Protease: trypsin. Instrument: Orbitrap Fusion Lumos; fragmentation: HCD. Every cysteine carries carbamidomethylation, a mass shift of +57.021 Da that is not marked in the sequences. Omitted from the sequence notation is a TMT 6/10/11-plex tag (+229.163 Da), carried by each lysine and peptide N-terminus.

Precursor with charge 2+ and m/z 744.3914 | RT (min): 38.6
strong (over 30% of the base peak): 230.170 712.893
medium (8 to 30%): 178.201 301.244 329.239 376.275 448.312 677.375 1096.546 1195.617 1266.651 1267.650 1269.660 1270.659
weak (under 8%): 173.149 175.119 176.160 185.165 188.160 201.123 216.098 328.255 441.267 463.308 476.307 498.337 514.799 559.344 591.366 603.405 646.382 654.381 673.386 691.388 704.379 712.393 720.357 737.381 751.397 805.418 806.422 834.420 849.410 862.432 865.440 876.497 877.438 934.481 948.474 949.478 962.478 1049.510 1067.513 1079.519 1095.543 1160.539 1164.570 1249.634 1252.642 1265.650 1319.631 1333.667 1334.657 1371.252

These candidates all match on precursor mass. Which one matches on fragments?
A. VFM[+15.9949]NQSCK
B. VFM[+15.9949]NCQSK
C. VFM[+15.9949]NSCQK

B
Matches (b and y ions) = 6 for A, 8 for B and 6 for C.

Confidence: 0.99
Interpreted peaks: 376.28 -> y(1) | 463.31 -> y(2) | 591.37 -> y(3) | 751.40 -> y(4) | 865.44 -> y(5) | 329.24 -> b(1) | 476.31 -> b(2) | 737.38 -> b(4) | 948.47 -> y(6)-CH4SO | 1095.54 -> y(7)-CH4SO | 559.34 -> b(3)-CH4SO | 673.39 -> b(4)-CH4SO | 720.36 -> b(4)-NH3 | 301.24 -> a(1) | 448.31 -> a(2) | 712.39 -> precursor-CH4SO^2 | 230.17 -> tag ion